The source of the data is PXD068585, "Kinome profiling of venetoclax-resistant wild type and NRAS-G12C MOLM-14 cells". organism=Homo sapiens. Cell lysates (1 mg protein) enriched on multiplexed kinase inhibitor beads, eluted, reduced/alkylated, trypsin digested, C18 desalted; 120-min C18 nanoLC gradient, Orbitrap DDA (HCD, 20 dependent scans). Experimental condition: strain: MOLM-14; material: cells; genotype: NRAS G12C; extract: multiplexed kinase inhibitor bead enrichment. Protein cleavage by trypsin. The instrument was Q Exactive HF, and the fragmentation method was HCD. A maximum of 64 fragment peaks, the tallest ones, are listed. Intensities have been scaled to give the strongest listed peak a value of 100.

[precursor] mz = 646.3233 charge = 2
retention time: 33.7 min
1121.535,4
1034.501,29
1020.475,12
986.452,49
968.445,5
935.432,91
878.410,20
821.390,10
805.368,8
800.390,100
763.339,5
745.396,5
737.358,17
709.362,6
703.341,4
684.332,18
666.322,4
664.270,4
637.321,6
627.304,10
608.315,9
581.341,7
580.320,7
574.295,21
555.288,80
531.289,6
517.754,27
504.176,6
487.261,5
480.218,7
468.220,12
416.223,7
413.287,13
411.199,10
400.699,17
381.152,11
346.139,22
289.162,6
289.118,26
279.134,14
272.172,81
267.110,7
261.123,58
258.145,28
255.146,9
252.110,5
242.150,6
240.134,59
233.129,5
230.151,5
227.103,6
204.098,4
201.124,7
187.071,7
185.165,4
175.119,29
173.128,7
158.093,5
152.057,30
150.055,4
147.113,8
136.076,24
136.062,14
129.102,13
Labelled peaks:
- y1, 175.12
- y2, 272.17
- y5, 555.29
- y6, 684.33
- y7, 821.39
- y7²⁺, 411.20
- y8, 878.41
- y9, 935.43
- y9²⁺, 468.22
- y10, 1034.50
- y10²⁺, 517.75
- y11²⁺, 574.30
- b3, 258.15
- b7, 608.32
- b8, 737.36
- b11, 1020.48
- y1-NH3, 158.09
- y2-NH3, 255.15
- y6-H2O, 666.32
- b3-H2O, 240.13
- a3, 230.15
- a7, 580.32
- a8, 709.36
- prec-H2O²⁺, 637.32
- int SI-CO, 173.13
- int GE, 187.07
- int SI, 201.12
- int EP, 227.10
- int GGH, 252.11
- int HE, 267.11
- int GGHE, 381.15
Proposed sequence: GSIVGGHEPGEPR
Assignment confidence: 0.99
PTMs: none | Formula: C54H86N18O19 | Theoretical neutral mass: 1290.6317 Da | Share of listed intensity explained: 56% | Cleavages seen: 9 of 12 | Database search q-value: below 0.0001 | Neutral mass: 1290.632 Da | Order taken from the database: G1-S2, P9-E11